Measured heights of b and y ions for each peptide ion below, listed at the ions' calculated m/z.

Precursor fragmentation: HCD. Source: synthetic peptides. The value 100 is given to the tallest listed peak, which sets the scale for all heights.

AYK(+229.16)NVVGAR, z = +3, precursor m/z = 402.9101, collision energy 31
175.119 27 y1
235.108 7 b2
246.156 2 y2
296.686 2 b3^2+
303.178 28 y3
402.246 100 y4
403.242 41 b5^2+
486.811 34 y7^2+
501.314 13 y5
568.343 3 y8^2+
592.366 22 b3
615.357 17 y6
706.409 15 b4

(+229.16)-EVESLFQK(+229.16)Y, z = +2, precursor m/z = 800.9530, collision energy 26
359.213 36 b1
458.281 23 b2
539.339 18 y2
587.324 37 b3
667.398 24 y3
674.356 15 b4
710.416 100 b8^2+
787.440 35 b5
814.466 37 y4
927.550 12 y5
934.508 24 b6
1014.582 40 y6
1143.625 28 y7
1242.693 30 y8

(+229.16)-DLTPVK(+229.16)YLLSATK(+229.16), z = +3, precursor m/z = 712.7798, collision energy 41
345.197 100 b1
376.276 70 y1
431.284 5 y6^2+
458.281 76 b2
477.323 42 y2
548.361 39 y3
556.858 65 b6^2+
559.329 92 b3
635.393 96 y4
638.389 78 b7^2+
656.382 4 b4
691.445 14 y8^2+
694.931 56 b8^2+
740.979 5 y9^2+
748.477 72 y5
751.473 34 b9^2+
755.450 22 b5
789.505 66 y10^2+
794.989 17 b10^2+
840.029 11 y11^2+
861.561 37 y6
881.032 7 b12^2+
896.571 13 y12^2+
1024.624 41 y7
1112.708 5 b6
1275.771 4 b7
1381.882 4 y8
1388.855 3 b8
1501.939 3 b9
1578.003 5 y10

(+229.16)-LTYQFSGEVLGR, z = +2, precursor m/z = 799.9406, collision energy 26
175.119 30 y1
232.140 11 y2
343.254 100 b1
345.224 8 y3
444.293 76 y4
607.365 24 b3
630.357 11 y6
717.389 22 y7
735.424 35 b4
864.457 26 y8
882.492 25 b5
969.524 14 b6
992.516 30 y9
1026.546 7 b7
1155.579 89 y10
1254.657 26 b9
1256.627 91 y11
1367.741 18 b10
1424.762 15 b11

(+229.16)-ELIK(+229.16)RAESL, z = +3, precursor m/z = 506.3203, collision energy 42
132.102 37 y1
219.134 43 y2
359.213 70 b1
466.790 7 y6^2+
471.823 84 b4^2+
472.297 100 b2
523.332 21 y7^2+
575.315 6 y5
579.874 35 y8^2+
585.381 25 b3
932.573 3 y6

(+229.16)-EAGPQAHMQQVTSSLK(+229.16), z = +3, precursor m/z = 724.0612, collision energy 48
359.213 37 b1
376.276 41 y1
430.250 34 b2
460.743 21 b7^2+
487.271 100 b3
489.360 12 y2
526.263 5 b8^2+
576.392 14 y3
584.324 9 b4
590.293 4 b9^2+
663.424 13 y4
712.383 94 b5
764.472 18 y5
783.420 83 b6
863.540 6 y6
920.479 4 b7
991.599 3 y7

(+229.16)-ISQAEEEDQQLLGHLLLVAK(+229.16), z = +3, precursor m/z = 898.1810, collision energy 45
343.254 72 b1
376.276 91 y1
430.286 40 b2
447.313 100 y2
546.381 65 y3
558.345 69 b3
629.382 79 b4
659.465 37 y4
758.425 93 b5
772.549 37 y5
885.633 14 y6
887.467 63 b6
1016.510 39 b7
1131.537 63 b8
1259.595 25 b9
1387.654 17 b10

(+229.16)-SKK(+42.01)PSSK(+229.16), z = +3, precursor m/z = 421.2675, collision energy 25
308.205 90 b3^2+
324.200 74 y4^2+
376.276 33 y1
400.247 7 b5^2+
409.253 16 y5^2+
445.297 51 b2
463.308 24 y2
473.300 40 y6^2+
550.340 25 y3
615.403 55 b3
647.393 100 y4

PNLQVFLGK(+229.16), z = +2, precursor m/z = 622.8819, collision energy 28
212.103 43 b2
325.187 38 b3
376.276 13 y1
433.297 90 y2
453.246 50 b4
460.792 2 y6^2+
517.334 3 y7^2+
546.381 50 y3
552.314 44 b5
693.450 100 y4
699.382 15 b6
792.518 40 y5
812.466 9 b7
869.488 1 b8
920.577 16 y6
1033.661 9 y7

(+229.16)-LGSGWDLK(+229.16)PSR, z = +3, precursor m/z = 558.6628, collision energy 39
175.119 27 y1
262.151 2 y2
343.254 17 b1
358.734 5 y4^2+
359.204 25 y3
400.276 7 b2
415.276 100 y5^2+
472.790 2 y6^2+
487.308 6 b3
544.329 16 b4
594.340 3 y8^2+
637.856 3 y9^2+
658.392 24 b8^2+
666.367 14 y10^2+
716.462 2 y4
730.409 4 b5
750.435 13 b10^2+
829.546 3 y5
845.435 35 b6
944.573 2 y6
958.520 3 b7
1130.652 1 y7
1331.727 1 y10

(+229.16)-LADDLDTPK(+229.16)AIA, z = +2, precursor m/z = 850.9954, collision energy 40
343.254 76 b1
414.291 32 b2
529.318 61 b3
631.434 7 y4
644.345 100 b4
714.411 37 b9^2+
728.487 68 y5
749.930 20 b10^2+
757.429 16 b5
806.472 6 b11^2+
829.534 34 y6
872.456 90 b6
944.561 5 y7
973.504 24 b7
1057.646 7 y8
1172.672 5 y9

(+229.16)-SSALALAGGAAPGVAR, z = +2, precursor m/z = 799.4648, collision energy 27
175.119 39 y1
317.202 29 b1
404.234 26 b2
475.271 54 b3
499.299 27 y5
570.336 7 y6
588.355 54 b4
659.393 77 b5
698.394 13 y8
755.416 49 y9
772.477 54 b6
826.453 100 y10
843.514 31 b7
900.535 30 b8
939.537 40 y11
957.557 22 b9
1010.574 62 y12
1028.594 31 b10
1099.631 35 b11
1123.658 29 y13
1194.695 23 y14
1281.727 33 y15

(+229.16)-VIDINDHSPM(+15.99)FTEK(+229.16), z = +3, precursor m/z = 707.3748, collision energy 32
329.239 15 b1
376.276 28 y1
442.323 10 b2
450.739 4 y5^2+
499.265 50 y6^2+
518.785 51 b7^2+
542.781 8 y7^2+
557.350 49 b3
562.301 73 b8^2+
606.366 41 y3
610.827 5 b9^2+
611.310 9 y8^2+
668.824 1 y9^2+
670.434 14 b4
684.345 5 b10^2+
753.434 48 y4
757.879 1 b11^2+
782.387 4 y11^2+
784.477 15 b5
808.403 1 b12^2+
839.901 1 y12^2+
899.504 100 b6
997.523 40 y6
1036.562 21 b7
1084.555 8 y7
1123.594 19 b8